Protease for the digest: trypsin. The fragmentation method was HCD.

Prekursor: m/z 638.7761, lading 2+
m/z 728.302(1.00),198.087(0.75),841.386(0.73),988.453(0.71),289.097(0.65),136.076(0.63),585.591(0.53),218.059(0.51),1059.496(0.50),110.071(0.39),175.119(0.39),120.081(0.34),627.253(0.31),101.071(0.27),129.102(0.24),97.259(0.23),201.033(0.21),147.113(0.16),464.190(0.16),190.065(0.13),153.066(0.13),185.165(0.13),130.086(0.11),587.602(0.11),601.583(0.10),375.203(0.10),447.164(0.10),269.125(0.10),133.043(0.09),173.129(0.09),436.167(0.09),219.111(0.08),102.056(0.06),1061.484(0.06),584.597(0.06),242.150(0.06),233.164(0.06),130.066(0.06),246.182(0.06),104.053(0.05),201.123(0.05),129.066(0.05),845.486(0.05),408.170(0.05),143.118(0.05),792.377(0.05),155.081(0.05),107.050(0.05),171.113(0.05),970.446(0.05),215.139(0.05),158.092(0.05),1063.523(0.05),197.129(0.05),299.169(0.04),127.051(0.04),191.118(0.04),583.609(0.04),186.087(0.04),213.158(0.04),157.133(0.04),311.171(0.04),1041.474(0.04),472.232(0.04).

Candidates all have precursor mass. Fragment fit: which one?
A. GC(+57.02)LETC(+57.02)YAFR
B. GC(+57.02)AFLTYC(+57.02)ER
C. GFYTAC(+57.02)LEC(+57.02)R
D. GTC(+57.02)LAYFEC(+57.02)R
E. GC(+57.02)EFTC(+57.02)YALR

Result: B, GC(+57.02)AFLTYC(+57.02)ER. b and y ions with a match: 3 for A, 10 for B, 2 for C, 2 for D and 3 for E.

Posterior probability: 99%
Fragment ions:
175.119 y1
464.190 y3
627.253 y4
728.302 y5
841.386 y6
988.453 y7
1059.496 y8
218.059 b2
289.097 b3
436.167 b4
158.092 y1-NH3
447.164 y3-NH3
970.446 y7-H2O
1041.474 y8-H2O
190.065 a2
408.170 a4
191.118 int(AF-CO)
197.129 int(LT-H2O)
215.139 int(LT)
219.111 int(AF)
102.056 imm. E
120.081 imm. F
133.043 imm. C(cam)
136.076 imm. Y